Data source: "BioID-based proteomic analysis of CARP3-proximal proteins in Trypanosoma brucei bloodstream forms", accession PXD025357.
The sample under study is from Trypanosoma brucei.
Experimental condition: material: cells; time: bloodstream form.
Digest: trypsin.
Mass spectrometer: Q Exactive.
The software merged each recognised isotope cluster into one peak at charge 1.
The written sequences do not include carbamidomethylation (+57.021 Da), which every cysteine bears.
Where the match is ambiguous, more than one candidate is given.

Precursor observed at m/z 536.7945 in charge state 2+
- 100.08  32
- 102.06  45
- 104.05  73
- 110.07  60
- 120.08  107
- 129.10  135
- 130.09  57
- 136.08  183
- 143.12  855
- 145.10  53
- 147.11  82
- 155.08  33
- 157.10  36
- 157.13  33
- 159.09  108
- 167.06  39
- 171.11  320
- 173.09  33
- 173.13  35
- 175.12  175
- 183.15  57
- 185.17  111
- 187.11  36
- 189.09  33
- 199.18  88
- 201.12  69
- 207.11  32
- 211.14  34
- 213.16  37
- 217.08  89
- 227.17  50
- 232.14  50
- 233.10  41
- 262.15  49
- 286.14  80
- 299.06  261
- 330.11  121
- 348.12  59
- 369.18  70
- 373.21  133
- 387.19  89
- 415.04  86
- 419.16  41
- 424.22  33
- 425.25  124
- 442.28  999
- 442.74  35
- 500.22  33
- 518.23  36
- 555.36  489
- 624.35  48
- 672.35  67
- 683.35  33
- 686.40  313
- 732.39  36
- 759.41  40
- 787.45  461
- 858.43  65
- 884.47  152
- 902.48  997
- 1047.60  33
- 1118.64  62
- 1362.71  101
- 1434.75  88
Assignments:
| m/z | ion |
|---|---|
| 175.12 | y1 |
| 232.14 | y2 |
| 442.28 | y4 |
| 555.36 | y5 |
| 686.40 | y6 |
| 787.45 | y7 |
| 902.48 | y8 |
| 171.11 | b2 |
| 286.14 | b3 |
| 387.19 | b4 |
| 518.23 | b5 |
| 425.25 | y4-NH3 |
| 884.47 | y8-H2O |
| 442.74 | y8-H2O²⁺ |
| 369.18 | b4-H2O |
| 500.22 | b5-H2O |
| 143.12 | a2 |
| 183.15 | int(IP-CO) |
| 189.09 | int(DT-CO) |
| 211.14 | int(IP) |
| 217.08 | int(DT) |
| 233.10 | int(TM) |
| 330.11 | int(DTM-H2O) |
| 348.12 | int(DTM) |
| 104.05 | M immonium |
Putative peptide: AVDTMIPIGR [99%]
PTMs: none
Chemical formula: C46H81N13O14S
Calculated monoisotopic mass: 1071.5747 Da
Mass error: -0.2 ppm
Source protein: ATP synthase subunit alpha, mitochondrial (Tb427.07.7420, Q9GS23)
Position in protein: 189-198
Precursor neutral mass: 1071.574 Da